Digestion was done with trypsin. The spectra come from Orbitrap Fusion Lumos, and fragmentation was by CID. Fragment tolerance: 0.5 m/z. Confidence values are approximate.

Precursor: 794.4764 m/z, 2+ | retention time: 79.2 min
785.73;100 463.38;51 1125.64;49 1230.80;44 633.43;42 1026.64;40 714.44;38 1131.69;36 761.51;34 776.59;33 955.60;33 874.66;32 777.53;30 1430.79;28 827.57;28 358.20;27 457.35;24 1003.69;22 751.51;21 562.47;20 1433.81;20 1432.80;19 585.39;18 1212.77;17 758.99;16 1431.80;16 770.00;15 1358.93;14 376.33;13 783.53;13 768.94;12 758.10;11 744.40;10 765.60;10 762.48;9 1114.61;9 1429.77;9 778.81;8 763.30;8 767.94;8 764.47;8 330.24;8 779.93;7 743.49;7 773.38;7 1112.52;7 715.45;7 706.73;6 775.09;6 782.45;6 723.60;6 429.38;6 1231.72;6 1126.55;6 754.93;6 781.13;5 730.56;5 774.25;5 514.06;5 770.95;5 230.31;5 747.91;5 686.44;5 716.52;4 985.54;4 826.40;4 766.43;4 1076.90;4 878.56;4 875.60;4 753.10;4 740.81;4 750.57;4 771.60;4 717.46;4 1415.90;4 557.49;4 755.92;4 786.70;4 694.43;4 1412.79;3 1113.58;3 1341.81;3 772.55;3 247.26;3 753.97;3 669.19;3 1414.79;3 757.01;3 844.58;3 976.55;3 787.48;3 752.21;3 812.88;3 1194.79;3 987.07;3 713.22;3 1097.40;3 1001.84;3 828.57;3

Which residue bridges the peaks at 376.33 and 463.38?
With a residue mass of 87.03, serine (S) matches the gap of 87.05.

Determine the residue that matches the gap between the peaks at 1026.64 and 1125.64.
The observed gap, 99.00, agrees with the residue mass of valine (V), 99.07.

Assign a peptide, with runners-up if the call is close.
(tmt)-QVQELQAVSK(tmt)
Posterior probability: 99%
Alternatives: none

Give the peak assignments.
785.73 prec-H2O²⁺
463.38 y2
1125.64 b8
1230.80 y9
633.43 y4
1026.64 b7
714.44 b4
1131.69 y8
761.51 y5
955.60 b6
874.66 y6
827.57 b5
358.20 b1
457.35 b2
1003.69 y7
562.47 y3
585.39 b3
1212.77 b9
376.33 y1
744.40 y5-NH3
762.48 y5+i
1114.61 y8-NH3
330.24 a1
743.49 y5-H2O
715.45 b4+i
429.38 a2
1231.72 y9+i
1126.55 b8+i
686.44 a4
875.60 y6+i
1194.79 b9-H2O
828.57 b5+i

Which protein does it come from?
Isoform 2 of Golgin subfamily B member 1 (GOLGB1, Q14789-2), residues 3101 to 3110.